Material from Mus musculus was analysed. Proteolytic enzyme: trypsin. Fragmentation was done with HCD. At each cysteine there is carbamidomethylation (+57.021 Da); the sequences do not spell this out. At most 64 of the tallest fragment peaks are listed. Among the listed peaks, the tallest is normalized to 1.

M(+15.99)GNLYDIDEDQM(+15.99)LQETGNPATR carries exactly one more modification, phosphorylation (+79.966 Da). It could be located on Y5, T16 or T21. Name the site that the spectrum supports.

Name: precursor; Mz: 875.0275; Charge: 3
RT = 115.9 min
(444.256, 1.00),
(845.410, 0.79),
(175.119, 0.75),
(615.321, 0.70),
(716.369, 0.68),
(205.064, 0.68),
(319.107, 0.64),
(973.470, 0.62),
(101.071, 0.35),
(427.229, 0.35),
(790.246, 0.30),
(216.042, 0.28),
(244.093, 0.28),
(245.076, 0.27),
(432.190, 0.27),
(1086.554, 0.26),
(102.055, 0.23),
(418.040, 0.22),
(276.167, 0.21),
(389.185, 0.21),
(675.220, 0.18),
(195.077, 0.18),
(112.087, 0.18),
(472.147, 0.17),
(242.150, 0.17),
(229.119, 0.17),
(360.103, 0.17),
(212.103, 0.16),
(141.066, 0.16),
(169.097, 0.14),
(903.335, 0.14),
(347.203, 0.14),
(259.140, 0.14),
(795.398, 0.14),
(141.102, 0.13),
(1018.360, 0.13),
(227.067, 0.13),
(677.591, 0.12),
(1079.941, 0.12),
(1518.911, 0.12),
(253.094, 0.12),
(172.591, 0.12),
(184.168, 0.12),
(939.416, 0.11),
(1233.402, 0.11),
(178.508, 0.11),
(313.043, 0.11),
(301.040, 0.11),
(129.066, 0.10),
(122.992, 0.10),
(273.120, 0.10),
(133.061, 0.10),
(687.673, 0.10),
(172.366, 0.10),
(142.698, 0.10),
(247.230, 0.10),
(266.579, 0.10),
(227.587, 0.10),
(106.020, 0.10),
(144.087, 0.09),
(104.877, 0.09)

Result: site Y5, M(+15.99)GNLY(+79.97)DIDEDQM(+15.99)LQETGNPATR. A fit to y7 at 716.369, y8 at 845.410 and y9 at 973.470 is obtained with Y5 and not with T16. Placement on Y5 fits y4 at 444.256, y6 at 615.321 and y8 at 845.410; placement on T21 does not.

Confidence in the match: confident, 99%
Fragment annotation: 444.256 [y4]; 845.410 [y8]; 175.119 [y1]; 615.321 [y6]; 716.369 [y7]; 205.064 [b2]; 319.107 [b3]; 973.470 [y9]; 101.071 [Q immonium]; 427.229 [y4-NH3]; 790.246 [b6]; 216.042 [Y(ph) immonium]; 244.093 [internal DQ]; 245.076 [internal DE]; 432.190 [b4]; 1086.554 [y10]; 102.055 [E immonium]; 276.167 [y2]; 389.185 [internal QM(+15.99)L]; 675.220 [b5]; 112.087 [R-NH3 immonium]; 472.147 [internal LY(+79.97)D]; 242.150 [internal LQ]; 229.119 [internal DI]; 360.103 [internal DED]; 212.103 [internal NP]; 141.066 [b2-CH4SO]; 169.097 [internal PA]; 903.335 [b7]; 347.203 [y3]; 259.140 [y2-NH3]; 141.102 [internal PA-CO]; 1018.360 [b8]; 227.067 [internal DE-H2O]; 273.120 [internal TGN]